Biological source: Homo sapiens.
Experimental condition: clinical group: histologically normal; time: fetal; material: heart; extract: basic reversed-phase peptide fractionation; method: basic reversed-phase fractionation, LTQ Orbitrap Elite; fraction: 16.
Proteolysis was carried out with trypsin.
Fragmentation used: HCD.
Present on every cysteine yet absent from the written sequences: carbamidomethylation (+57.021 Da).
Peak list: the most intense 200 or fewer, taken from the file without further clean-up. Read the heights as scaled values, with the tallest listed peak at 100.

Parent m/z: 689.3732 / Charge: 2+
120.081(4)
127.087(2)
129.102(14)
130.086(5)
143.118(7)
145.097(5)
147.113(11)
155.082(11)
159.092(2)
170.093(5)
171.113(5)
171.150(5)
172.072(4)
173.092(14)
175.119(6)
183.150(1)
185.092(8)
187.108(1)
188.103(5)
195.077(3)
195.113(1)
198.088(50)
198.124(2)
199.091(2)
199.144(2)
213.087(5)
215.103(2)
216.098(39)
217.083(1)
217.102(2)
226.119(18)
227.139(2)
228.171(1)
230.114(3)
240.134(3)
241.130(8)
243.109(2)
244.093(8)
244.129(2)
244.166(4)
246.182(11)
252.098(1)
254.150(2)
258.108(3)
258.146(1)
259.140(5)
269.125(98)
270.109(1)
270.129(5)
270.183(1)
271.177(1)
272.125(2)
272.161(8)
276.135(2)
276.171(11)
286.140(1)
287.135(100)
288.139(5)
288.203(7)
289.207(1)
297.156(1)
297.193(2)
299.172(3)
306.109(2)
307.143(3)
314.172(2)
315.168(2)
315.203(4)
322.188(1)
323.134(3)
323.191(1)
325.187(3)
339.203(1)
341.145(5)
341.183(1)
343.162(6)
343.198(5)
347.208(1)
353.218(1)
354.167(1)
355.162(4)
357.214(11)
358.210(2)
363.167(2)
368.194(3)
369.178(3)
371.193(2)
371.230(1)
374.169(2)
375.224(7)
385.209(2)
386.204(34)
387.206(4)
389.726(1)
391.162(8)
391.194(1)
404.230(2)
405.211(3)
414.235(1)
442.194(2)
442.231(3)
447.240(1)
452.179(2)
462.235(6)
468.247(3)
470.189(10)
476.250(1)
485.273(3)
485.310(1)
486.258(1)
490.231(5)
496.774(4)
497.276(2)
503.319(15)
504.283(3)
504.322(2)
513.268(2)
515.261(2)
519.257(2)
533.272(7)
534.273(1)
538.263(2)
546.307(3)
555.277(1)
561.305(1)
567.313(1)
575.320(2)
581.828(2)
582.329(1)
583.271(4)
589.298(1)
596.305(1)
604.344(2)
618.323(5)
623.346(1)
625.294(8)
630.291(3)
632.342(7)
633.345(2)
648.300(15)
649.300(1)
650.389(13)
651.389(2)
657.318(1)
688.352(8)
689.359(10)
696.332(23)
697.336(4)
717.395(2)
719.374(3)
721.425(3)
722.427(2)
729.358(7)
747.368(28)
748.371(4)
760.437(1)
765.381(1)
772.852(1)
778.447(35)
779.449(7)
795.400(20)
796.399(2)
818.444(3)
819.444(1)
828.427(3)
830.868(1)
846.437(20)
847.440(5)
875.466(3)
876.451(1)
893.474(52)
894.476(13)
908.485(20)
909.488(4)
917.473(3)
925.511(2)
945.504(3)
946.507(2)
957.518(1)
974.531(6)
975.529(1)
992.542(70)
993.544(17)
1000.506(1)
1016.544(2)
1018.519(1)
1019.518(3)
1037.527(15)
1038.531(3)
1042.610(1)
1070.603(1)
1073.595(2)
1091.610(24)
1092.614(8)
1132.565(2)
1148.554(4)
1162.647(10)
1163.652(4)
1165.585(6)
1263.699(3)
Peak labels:
147.113,y1 +K
246.182,y2 +V
375.224,y3 +E
503.319,y4 +K
650.389,y5 +F
721.425,y6 +A
778.447,y7 +G
389.726,y7^2
893.474,y8 +D
447.240,y8^2
992.542,y9 +V
496.774,y9^2
1091.610,y10 +V
546.307,y10^2
1162.647,y11 +A
581.828,y11^2
1263.699,y12 +T
216.098,b2 +(+43.01)-AT
287.135,b3 +A
386.204,b4 +V
485.273,b5 +V
657.318,b7 +DG
1132.565,b11
129.102,y1-18
130.086,y1-17
228.171,y2-18
357.214,y3-18
485.310,y4-18
760.437,y7-18
875.466,y8-18
876.451,y8-17
974.531,y9-18
1073.595,y10-18
623.346,y12-18^2
198.088,b2-18
269.125,b3-18
368.194,b4-18
188.103,a2
259.140,a3
358.210,a4
143.118,internal-AV-28
145.097,internal-TA-28
155.082,internal-TA-18
171.113,internal-AV
171.150,internal-VV-28
173.092,internal-TA
187.108,internal-VD-28
199.144,internal-VV
215.103,internal-VD
240.134,internal-KE-18
244.093,internal-DGA
254.150,internal-TAV-18
258.146,internal-KE
270.183,internal-AVV
272.125,internal-VDG
272.161,internal-TAV
276.135,internal-GAF
276.171,internal-FK
314.172,internal-VVD
343.162,internal-VDGA
347.208,internal-AFK
371.193,internal-VVDG
371.230,internal-TAVV
385.209,internal-AVVD
387.206,internal-FKE-18
391.162,internal-DGAF
404.230,internal-GAFK
405.211,internal-FKE
476.250,internal-AFKE
504.283,internal-FKEV
120.081,F immonium
199.091,b2-18+i
217.102,b2+i
270.129,b3-18+i
288.139,b3+i
497.276,y9^2+i
504.322,y4+i
582.329,y11^2+i
651.389,y5+i
722.427,y6+i
779.449,y7+i
894.476,y8+i
975.529,y9-18+i
993.544,y9+i
1092.614,y10+i
1163.652,y11+i
Plausible peptides:
#1 (+43.01)-ATAVVDGAFKEVK: near certain, 99%
Modifications: carbamylation on the N-terminus
Elemental formula: C61H100N16O20
Theoretical neutral mass: 1376.7300 Da
Precursor error: +1.4 ppm
Matched intensity: 65%
Organism: Homo sapiens